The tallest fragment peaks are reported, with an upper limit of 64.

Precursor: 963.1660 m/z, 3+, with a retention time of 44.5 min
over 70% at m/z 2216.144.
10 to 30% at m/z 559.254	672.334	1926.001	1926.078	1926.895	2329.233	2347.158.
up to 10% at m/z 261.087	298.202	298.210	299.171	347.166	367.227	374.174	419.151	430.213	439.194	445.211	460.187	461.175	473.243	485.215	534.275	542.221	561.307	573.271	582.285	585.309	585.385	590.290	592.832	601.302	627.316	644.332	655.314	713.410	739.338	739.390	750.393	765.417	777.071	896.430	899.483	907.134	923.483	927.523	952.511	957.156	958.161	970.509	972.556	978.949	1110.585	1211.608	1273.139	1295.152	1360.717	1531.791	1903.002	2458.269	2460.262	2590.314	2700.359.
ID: VAQMELPTDGYTVLNATLAWKPAGNAR (prob. 0.90)
Modified residues: none
Mass error: +2.2 ppm
Bonds covered: 10 of 26
Neutral mass: 2886.476 Da
Stretches of unproven order: V1-Q3, P7-D9, G10-A16, T17-L18, P22-R27
Peak assignments: 2216.144 (y21), 2329.233 (y22), 672.334 (b6), 559.254 (b5), 1903.002 (y18), 2458.269 (y23), 2700.359 (y25-NH3), 713.410 (y7), 585.309 (y6), 299.171 (b3), 374.174 (internal-MEL), 460.187 (internal-AQME), 970.509 (y9), 430.213 (b4), 899.483 (y8), 592.832 (y11(2+)), 655.314 (b6-NH3), 1295.152 (y24(2+)), 261.087 (internal-ME), 542.221 (b5-NH3), 957.156 (precursor-H2O(3+))

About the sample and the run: Species: Caulobacter vibrioides NA1000. Experimental condition: strain: NA1000; material: whole cells. Digest: trypsin. Recorded on timsTOF Pro.